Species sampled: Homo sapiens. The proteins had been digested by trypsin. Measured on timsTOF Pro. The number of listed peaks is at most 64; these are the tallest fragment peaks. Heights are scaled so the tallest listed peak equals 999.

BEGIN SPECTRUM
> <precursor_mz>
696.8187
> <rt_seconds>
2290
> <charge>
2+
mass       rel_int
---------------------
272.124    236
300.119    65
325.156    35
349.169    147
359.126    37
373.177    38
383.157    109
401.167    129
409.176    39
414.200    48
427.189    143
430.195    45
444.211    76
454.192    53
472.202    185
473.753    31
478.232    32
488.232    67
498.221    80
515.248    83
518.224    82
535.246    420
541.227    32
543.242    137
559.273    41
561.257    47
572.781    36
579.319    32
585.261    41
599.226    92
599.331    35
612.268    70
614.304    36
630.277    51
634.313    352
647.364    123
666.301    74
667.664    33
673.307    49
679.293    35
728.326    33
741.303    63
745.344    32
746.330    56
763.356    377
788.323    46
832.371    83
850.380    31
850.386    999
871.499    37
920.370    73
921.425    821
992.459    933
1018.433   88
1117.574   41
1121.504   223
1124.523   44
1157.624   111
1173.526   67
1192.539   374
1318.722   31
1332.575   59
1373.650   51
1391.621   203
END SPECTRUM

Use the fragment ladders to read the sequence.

The uncharged mass of the precursor at m/z 696.8187 (2+) is 1391.623 Da.

Series: y; read from: C-terminus; start: water plus a proton (19.018):
y2 349.169: +330.151 = a gap that may be C(+71.04) + R (this step gives no order)
y3 535.246: +186.077 = W
y4 634.313: +99.067 = V
y5 763.356: +129.043 = E
y6 850.386: +87.030 = S
y7 921.425: +71.039 = A
y8 992.459: +71.034 = A
y9 1121.504: +129.045 = E
y10 1192.539: +71.035 = A
Gap between the last y ion and the whole peptide (MH+): 200.09 = a gap that may be A + E (this step gives no order)

b ladder as read from the N-terminus, with a proton (1.007) as the base:
b? 272.124: +271.117 = a gap that may be C(+71.04) + P, or D + R (this step gives no order)
b? 401.167: +129.043 = E
b? 472.202: +71.035 = A
b? 543.242: +71.040 = A
b? 630.277: +87.035 = S

These singly charged ions give only part of the sequence: <gap 200.09>AEAASEVW<gap 330.151>.

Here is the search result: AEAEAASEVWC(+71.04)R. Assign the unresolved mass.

200.09: AE, 200.080 by calculation
330.151: C(+71.04)R, 330.147 by calculation
The peptide's calculated mass is 1391.614 Da.

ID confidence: 0.99
Interpreted peaks: 272.124 [b3]; 349.169 [y2]; 383.157 [b4-H2O]; 401.167 [b4]; 444.211 [a5]; 454.192 [b5-H2O]; 472.202 [b5]; 515.248 [a6]; 518.224 [y3-NH3]; 535.246 [y3]; 543.242 [b6]; 561.257 [y9++]; 612.268 [b7-H2O]; 630.277 [b7]; 634.313 [y4]; 741.303 [b8-H2O]; 745.344 [y5-H2O]; 746.330 [y5-NH3]; 763.356 [y5]; 832.371 [y6-H2O]; 850.386 [y6]; 921.425 [y7]; 992.459 [y8]; 1121.504 [y9]; 1192.539 [y10]